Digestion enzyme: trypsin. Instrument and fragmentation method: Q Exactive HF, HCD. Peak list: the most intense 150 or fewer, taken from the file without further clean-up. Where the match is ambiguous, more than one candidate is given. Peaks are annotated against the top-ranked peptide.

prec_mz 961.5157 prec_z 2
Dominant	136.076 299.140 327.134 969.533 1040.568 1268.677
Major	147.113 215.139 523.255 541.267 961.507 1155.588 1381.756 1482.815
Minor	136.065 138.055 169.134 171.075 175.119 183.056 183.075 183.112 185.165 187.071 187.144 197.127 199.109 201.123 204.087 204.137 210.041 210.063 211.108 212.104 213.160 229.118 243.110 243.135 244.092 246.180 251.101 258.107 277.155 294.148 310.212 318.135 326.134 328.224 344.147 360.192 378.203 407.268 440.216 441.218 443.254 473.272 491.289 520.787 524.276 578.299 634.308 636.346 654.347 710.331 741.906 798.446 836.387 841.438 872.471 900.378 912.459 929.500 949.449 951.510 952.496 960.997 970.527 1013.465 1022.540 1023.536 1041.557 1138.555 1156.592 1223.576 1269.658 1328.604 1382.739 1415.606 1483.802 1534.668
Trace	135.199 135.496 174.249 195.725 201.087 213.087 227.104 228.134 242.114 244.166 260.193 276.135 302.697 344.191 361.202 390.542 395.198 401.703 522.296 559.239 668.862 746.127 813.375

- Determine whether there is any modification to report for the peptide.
  No, there is none to report.

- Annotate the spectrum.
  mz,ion
147.11,y1 +K
260.19,y2 +I
407.27,y3 +F
522.30,y4 +D
872.47,y7 +GHR
969.53,y8 +P
1040.57,y9 +A
520.79,y9^2+
1155.59,y10 +D
578.30,y10^2+
1268.68,y11 +I
1381.76,y12 +I
1482.82,y13 +T
741.91,y13^2+
798.45,y14^2+ +I
327.13,b2 +YY
440.22,b3 +I
541.27,b4 +T
654.35,b5 +I
951.51,y8-H2O
1022.54,y9-H2O
1138.56,y10-NH3
523.26,b4-H2O
636.35,b5-H2O
1382.74,b12-H2O
299.14,a2
952.50,prec-H2O^2+
961.51,prec^2+
187.07,DA internal
187.14,IT-CO internal
197.13,IT-H2O internal
201.12,ID-CO internal
215.14,IT internal
229.12,ID internal
277.16,YI internal
310.21,ITI-H2O internal
328.22,ITI internal
360.19,YIT-H2O internal
378.20,YIT internal
443.25,TIID internal
491.29,YITI internal
136.08,immonium Y
441.22,b3 M+1
970.53,y8 M+1
1023.54,y9-H2O M+1
1156.59,y10 M+1

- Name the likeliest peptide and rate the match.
    YYITIIDAPGHRDFIK 99%

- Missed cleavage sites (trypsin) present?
  The number of missed sites is 1: after R12.

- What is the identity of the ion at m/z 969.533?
  The ion at m/z 969.533 is y8, corresponding to the last 8 residues (PGHRDFIK), charge 1+.

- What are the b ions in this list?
  b2, b3, b4 and b5.

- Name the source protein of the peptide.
  Elongation factor 1-alpha (eef-1A.1, P53013, Caenorhabditis elegans), residues 85 to 100 (shared; other genes: 1).